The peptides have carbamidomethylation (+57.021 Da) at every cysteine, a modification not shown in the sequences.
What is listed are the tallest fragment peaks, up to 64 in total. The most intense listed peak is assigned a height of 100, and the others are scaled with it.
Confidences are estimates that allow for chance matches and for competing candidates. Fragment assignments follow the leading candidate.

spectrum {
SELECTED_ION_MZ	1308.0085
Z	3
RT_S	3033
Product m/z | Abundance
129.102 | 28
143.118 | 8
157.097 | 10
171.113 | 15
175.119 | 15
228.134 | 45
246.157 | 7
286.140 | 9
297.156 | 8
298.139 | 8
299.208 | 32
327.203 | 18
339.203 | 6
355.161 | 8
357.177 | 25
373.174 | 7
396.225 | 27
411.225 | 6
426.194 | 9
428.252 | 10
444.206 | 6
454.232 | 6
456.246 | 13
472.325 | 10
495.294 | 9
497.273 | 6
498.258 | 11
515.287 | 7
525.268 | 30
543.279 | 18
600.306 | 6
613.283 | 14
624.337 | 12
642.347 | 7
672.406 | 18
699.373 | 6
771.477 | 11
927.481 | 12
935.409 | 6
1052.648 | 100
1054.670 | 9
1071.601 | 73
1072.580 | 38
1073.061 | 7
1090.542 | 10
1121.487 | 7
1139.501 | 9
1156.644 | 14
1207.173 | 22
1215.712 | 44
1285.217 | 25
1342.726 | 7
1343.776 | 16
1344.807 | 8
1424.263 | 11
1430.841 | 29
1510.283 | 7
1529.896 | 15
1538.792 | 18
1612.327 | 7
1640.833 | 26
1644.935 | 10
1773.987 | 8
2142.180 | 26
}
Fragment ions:
  175.119 y1
  246.157 y2
  472.325 y4
  672.406 y6
  771.477 y7
  1052.648 y10
  1215.712 y11
  1430.841 y13
  1529.896 y14
  1644.935 y15
  1773.987 y16
  2142.180 y20
  1071.601 y20²⁺
  1156.644 y22²⁺
  1207.173 y23²⁺
  1285.217 y25²⁺
  1342.726 y26²⁺
  1424.263 y27²⁺
  1510.283 y29²⁺
  1538.792 y30²⁺
  1612.327 y31²⁺
  1640.833 y32²⁺
  171.113 b2
  228.134 b3
  327.203 b4
  456.246 b5
  543.279 b6
  642.347 b7
  699.373 b8
  525.268 b6-H2O
  624.337 b7-H2O
  143.118 a2
  299.208 a4
  428.252 a5
  515.287 a6
  129.102 internal GV-CO
  157.097 internal GV
  286.140 internal GVE
  357.177 internal AGVE
  373.174 internal GVES
  498.258 internal PTGLE
  613.283 internal PTGLED
Best match: VAGVESVGFGGDYDGVTGLPTGLEDVSKYPALVAELLAR [99%]
Chemical formula: C176H277N43O58; Theoretical neutral mass: 3921.0048 Da; Precursor neutral mass: 3921.004 Da; Stretches of unproven order: V1-A2, G11-D12, G15-V16, G18-L19, P20-L23, S27-K28, P30-L32, A34-E35

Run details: The sample was prepared from Gallus gallus. Sample conditions: material: enrichment culture cell pellet from caecal digesta; treatment: 13C-labelled myo-inositol, 1 mM; dose: 1 mM; time: 8 hour incubation; medium: anaerobic minimal medium, 39 °C. Proteolysis: trypsin. Spectra were acquired by HCD fragmentation; the instrument was Q Exactive HF.